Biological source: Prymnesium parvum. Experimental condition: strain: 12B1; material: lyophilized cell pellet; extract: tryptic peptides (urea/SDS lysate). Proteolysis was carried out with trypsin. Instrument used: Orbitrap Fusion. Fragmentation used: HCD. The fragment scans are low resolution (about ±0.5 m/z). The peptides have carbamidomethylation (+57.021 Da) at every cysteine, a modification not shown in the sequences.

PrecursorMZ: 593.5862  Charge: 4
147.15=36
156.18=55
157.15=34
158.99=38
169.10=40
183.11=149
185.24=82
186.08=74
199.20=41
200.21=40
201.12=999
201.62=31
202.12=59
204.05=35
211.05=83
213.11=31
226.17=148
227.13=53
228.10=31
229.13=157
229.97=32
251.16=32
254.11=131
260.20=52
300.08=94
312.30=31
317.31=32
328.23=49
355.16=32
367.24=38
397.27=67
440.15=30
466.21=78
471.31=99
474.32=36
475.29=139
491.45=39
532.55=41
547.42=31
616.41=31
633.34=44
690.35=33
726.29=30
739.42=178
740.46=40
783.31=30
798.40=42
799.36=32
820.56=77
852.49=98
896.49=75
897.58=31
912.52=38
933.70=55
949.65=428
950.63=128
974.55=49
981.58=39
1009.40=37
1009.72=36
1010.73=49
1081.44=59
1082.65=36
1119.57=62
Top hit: DIANPSADKNIIGIPLTQLHLK (very strong, 99%)
Modifications: none | Formula: C106H179N29O32 | Calculated monoisotopic mass: 2370.3271 Da | Precursor error: -4.8 ppm | Share of listed intensity explained: 51% | Bond coverage: 9 of 21 | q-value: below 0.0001 | Residues whose order the peaks leave open: D1-I2, N4-K9, N10-I14, T17-L19
Identified fragments: 147.15 -> y1, 201.12 -> a2, 211.05 -> b2-H2O, 229.13 -> b2, 260.20 -> y2, 300.08 -> b3, 397.27 -> y3, 475.29 -> y8(2+), 739.42 -> y6, 740.46 -> y6 13C, 852.49 -> y7, 912.52 -> b9, 949.65 -> y8, 950.63 -> y8 13C, 1009.40 -> b10-NH3